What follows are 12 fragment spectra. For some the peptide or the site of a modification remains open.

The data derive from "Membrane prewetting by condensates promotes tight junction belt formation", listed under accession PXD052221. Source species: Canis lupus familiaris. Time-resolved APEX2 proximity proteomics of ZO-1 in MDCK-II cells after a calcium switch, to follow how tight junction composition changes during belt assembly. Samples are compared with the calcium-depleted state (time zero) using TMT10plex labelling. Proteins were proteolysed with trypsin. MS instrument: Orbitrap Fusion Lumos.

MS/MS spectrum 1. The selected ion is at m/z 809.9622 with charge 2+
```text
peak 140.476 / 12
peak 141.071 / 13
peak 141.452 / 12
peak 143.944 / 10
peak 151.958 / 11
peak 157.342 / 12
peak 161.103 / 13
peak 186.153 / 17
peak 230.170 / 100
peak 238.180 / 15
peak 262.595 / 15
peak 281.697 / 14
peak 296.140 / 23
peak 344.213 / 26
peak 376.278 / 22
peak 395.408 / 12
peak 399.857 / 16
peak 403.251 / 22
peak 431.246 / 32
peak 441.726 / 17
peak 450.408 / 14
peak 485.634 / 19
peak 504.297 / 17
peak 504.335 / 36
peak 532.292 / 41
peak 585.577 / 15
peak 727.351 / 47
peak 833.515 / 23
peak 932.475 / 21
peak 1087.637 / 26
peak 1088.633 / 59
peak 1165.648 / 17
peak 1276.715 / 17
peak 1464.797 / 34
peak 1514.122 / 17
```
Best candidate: [TMT6plex]-NSTPASGSALQK[TMT6plex]
How sure: 0.75
Fragment matches: 230.17 [whole tag]; 344.21 [b1+]; 376.28 [y1+]; 403.25 [a2+]; 431.25 [b2+]; 504.30 [a3+]; 504.34 [y2+]; 532.29 [b3+]; 1087.64 [y9+]

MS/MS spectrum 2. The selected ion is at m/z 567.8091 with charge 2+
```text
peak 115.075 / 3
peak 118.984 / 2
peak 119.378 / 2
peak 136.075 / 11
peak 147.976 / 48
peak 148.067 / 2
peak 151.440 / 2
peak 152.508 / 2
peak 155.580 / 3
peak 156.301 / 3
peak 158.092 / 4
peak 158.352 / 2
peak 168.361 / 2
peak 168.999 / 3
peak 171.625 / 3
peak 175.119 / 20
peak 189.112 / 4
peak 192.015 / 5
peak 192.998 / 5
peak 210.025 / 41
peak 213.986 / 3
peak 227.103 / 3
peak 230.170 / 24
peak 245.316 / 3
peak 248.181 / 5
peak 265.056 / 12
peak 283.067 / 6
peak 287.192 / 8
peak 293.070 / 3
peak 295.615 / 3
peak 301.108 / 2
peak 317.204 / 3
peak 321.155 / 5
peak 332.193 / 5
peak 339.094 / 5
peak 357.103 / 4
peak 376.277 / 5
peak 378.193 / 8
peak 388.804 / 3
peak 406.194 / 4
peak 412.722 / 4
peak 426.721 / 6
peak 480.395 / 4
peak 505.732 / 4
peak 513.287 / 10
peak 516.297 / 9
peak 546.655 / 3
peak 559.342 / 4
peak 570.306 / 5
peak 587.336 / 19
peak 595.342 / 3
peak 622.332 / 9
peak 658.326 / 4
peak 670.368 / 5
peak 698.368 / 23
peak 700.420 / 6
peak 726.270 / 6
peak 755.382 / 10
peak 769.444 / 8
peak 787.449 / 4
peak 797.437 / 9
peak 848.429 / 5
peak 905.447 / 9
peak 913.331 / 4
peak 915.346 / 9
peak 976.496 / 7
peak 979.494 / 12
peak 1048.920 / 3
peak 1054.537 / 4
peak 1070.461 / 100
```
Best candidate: [TMT6plex]-GPEGQVYR
How sure: 0.80
Fragment matches: 136.08 [Imm-Y]; 158.09 [y1-NH3+]; 175.12 [y1+]; 230.17 [whole tag]; 287.19 [b1+]; 321.16 [y2-NH3+]; 513.29 [b3+]; 570.31 [b4+]; 622.33 [y5+]; 670.37 [a5+]; 698.37 [b5+]; 769.44 [a6+]; 797.44 [b6+]; 848.43 [y7+]

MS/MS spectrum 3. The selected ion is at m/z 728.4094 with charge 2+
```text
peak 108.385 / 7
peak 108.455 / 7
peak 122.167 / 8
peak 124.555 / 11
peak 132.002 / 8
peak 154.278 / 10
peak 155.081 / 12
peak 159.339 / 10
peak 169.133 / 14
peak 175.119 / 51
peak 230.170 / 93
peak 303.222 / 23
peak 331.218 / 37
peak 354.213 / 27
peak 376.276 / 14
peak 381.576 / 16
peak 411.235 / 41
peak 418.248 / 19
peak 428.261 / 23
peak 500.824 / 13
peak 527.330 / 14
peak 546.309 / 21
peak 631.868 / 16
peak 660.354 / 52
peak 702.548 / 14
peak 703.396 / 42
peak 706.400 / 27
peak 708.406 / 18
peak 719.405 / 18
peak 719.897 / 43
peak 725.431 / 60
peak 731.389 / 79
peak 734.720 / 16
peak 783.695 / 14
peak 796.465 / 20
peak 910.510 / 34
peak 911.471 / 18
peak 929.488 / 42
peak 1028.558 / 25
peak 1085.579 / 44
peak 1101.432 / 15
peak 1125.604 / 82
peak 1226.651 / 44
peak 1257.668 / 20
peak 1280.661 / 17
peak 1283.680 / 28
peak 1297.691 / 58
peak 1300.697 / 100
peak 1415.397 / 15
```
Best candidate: not identified

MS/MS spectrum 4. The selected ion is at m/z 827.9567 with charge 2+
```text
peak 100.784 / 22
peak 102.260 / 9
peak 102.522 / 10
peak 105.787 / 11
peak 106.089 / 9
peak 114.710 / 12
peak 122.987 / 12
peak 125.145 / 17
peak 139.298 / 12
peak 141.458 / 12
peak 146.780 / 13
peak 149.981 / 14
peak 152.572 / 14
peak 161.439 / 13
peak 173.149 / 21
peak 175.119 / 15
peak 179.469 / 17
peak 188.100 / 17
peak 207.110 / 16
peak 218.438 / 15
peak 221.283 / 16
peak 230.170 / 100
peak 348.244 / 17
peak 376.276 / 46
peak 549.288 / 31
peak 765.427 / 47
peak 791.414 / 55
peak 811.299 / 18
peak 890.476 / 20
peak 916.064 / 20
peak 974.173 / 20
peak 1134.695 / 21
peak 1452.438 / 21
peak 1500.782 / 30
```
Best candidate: no reliable match

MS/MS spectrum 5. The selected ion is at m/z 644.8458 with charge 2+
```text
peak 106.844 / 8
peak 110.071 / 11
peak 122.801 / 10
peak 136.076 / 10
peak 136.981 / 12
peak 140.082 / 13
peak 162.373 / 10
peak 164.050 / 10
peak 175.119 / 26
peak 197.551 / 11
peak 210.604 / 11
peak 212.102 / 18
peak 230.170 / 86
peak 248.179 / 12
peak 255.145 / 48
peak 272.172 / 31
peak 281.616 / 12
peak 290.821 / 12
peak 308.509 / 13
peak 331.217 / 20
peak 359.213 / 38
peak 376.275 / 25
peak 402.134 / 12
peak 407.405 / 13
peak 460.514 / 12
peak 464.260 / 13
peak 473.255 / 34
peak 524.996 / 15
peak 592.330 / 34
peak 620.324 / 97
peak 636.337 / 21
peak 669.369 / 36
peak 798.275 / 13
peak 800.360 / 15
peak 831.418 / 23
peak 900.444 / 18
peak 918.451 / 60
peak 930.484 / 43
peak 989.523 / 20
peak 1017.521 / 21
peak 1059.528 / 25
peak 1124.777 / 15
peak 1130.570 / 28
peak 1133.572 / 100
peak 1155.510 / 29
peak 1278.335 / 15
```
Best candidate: [TMT6plex]-ENFPNSVPR
How sure: 0.95
Fragment matches: 175.12 [y1+]; 212.10 [int PN]; 230.17 [whole tag]; 255.15 [y2-NH3+]; 272.17 [y2+]; 331.22 [a1+]; 359.21 [b1+]; 473.26 [b2+]; 592.33 [a3+]; 620.32 [b3+]; 636.34 [prec-NH3++]; 669.37 [y6+]; 831.42 [b5+]; 900.44 [b6-H2O+]; 918.45 [b6+]; 930.48 [y8+]; 989.52 [a7+]; 1017.52 [b7+]

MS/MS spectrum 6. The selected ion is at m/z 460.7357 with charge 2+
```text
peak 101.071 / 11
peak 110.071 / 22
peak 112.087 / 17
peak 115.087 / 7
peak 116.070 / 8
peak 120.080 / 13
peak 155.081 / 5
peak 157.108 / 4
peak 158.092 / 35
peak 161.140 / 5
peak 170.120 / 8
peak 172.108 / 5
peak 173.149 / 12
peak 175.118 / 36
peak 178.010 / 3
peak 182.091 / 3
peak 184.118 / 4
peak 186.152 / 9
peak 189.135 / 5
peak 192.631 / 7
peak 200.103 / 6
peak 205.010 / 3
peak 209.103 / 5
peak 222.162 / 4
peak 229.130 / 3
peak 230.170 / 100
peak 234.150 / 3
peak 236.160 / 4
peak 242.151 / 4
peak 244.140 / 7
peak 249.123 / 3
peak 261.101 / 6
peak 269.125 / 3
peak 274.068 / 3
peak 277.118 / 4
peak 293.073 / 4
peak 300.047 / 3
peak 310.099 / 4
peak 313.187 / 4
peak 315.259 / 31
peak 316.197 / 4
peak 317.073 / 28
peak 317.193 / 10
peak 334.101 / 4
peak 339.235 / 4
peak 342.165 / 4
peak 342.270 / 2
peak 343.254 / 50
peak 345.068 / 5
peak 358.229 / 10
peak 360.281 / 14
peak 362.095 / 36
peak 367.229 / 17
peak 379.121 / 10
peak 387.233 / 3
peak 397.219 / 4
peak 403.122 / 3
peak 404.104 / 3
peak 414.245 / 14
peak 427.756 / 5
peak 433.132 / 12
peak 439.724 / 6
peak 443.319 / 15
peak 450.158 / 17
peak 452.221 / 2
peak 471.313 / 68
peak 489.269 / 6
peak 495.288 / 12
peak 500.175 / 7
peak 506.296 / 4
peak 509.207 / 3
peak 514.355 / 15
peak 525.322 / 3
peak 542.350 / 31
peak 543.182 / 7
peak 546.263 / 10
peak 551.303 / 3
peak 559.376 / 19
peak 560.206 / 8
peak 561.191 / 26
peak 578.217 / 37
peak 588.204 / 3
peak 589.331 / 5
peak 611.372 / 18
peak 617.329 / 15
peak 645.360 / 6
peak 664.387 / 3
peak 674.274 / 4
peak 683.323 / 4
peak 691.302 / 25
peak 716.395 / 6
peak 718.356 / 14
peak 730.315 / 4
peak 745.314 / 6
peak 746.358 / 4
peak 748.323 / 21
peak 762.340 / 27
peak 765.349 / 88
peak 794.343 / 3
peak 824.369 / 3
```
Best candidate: unassigned

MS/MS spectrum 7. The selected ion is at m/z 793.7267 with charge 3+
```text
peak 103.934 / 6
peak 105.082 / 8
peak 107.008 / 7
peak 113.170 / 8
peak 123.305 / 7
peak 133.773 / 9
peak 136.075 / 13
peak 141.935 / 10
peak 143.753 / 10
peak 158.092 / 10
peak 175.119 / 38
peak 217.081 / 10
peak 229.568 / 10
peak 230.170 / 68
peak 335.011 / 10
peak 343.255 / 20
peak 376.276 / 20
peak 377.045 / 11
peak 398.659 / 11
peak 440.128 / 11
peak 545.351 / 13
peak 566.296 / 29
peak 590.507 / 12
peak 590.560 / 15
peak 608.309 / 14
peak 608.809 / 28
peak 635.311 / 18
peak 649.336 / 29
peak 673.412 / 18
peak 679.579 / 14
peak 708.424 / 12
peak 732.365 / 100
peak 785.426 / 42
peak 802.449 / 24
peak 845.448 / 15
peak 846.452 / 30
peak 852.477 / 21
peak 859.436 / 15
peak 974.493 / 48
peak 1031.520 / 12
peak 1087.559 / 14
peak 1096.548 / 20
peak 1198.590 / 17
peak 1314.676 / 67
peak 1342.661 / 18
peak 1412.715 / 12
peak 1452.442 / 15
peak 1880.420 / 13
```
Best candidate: no peptide assigned

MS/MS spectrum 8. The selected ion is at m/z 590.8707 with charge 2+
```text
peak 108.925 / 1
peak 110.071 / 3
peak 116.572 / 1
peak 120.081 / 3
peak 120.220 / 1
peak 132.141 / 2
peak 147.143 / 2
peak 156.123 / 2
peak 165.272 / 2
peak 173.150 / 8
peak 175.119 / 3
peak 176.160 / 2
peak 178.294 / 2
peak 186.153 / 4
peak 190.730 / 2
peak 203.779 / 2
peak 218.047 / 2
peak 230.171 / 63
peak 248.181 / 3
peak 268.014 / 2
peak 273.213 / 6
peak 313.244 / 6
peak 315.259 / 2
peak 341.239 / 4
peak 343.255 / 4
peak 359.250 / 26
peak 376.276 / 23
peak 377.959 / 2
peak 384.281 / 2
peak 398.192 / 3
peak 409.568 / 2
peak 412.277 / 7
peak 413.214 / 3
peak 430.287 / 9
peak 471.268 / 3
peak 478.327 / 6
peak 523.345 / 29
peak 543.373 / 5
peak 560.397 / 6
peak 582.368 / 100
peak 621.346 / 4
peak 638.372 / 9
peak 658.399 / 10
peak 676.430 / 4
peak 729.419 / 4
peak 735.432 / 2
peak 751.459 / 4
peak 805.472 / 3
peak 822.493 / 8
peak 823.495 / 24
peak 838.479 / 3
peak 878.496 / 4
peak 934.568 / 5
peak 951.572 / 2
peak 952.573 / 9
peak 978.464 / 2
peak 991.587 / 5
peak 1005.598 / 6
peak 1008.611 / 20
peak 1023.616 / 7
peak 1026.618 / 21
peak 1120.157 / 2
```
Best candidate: no confident match

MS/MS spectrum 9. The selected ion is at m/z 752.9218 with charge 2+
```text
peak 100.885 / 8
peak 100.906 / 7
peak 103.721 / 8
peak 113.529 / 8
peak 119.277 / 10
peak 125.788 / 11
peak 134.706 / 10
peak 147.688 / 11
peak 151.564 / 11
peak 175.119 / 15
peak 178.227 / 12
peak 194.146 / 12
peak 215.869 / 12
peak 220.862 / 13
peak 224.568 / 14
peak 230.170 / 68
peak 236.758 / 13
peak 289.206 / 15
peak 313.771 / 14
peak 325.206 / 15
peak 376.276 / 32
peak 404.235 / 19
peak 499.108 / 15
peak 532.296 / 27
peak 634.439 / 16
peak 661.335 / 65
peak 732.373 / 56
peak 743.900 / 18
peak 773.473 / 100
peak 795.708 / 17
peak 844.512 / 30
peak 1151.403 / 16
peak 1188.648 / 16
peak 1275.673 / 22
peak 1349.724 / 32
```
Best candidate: [TMT6plex]-SSQEAPGGSVK[TMT6plex]
How sure: 0.95
Fragment matches: 230.17 [whole tag]; 289.21 [a1+]; 376.28 [y1+]; 404.24 [b2+]; 532.30 [b3+]; 661.34 [b4+]; 732.37 [b5+]; 773.47 [y6+]; 844.51 [y7+]; 1188.65 [y10+]

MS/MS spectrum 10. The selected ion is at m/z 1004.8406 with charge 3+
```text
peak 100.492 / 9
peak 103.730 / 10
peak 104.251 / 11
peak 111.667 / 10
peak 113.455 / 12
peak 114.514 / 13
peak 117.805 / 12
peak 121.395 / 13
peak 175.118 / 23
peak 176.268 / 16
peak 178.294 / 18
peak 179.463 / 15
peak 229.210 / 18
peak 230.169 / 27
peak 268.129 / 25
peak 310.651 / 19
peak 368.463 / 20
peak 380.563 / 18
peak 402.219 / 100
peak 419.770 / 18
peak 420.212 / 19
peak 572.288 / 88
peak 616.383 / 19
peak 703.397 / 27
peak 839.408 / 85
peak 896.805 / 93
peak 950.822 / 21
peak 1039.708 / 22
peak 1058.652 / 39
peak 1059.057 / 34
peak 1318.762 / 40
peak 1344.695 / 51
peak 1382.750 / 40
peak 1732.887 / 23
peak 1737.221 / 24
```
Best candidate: not identified

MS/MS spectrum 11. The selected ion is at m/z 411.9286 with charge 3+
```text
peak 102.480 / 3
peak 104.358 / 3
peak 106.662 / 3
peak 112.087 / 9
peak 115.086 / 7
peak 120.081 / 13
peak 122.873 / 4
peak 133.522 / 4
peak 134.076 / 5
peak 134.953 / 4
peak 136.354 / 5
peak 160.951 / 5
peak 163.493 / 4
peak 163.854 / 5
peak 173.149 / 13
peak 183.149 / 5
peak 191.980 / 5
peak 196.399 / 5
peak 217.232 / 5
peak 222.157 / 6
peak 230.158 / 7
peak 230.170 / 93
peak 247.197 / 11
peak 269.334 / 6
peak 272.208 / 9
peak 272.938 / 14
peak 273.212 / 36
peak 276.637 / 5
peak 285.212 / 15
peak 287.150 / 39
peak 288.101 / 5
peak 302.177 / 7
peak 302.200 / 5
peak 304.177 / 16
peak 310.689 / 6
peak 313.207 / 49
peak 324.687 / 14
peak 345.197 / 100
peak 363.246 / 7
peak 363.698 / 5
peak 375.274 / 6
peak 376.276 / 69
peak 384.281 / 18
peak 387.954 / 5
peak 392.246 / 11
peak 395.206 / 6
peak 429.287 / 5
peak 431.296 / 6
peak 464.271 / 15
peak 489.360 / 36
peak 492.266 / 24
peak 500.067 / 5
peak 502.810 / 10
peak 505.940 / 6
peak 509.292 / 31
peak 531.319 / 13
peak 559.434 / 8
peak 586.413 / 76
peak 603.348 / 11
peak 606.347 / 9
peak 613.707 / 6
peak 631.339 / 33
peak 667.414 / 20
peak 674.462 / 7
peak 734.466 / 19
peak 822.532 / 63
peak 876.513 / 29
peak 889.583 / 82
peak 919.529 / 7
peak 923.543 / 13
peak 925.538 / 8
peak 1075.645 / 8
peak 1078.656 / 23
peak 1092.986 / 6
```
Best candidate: unidentified

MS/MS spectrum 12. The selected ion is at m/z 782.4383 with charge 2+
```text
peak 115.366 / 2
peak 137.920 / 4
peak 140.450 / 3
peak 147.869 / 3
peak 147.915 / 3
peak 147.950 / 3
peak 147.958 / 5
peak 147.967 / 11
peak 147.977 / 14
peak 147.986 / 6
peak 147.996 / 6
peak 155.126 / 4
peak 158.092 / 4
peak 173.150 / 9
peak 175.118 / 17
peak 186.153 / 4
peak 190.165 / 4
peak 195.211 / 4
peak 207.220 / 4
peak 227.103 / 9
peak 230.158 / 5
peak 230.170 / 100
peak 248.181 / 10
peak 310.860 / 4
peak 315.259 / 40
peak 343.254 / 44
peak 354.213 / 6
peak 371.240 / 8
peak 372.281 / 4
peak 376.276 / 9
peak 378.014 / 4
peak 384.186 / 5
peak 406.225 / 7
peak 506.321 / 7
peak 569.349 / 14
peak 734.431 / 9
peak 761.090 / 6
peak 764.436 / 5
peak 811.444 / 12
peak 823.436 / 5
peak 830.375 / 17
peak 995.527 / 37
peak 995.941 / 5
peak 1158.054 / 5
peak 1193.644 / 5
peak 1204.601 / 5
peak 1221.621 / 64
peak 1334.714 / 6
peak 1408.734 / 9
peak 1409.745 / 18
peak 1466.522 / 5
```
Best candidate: [TMT6plex]-LPEPSPGSAQPVR
How sure: 0.70
Fragment matches: 158.09 [y1-NH3+]; 175.12 [y1+]; 227.10 [int PE]; 230.17 [whole tag]; 315.26 [a1+]; 343.25 [b1+]; 354.21 [y3-NH3+]; 371.24 [y3+]; 384.19 [int SAQP]; 406.23 [y8++]; 569.35 [b3+]; 811.44 [y8+]; 995.53 [y10+]; 1193.64 [b10+]; 1204.60 [y12-NH3+]; 1221.62 [y12+]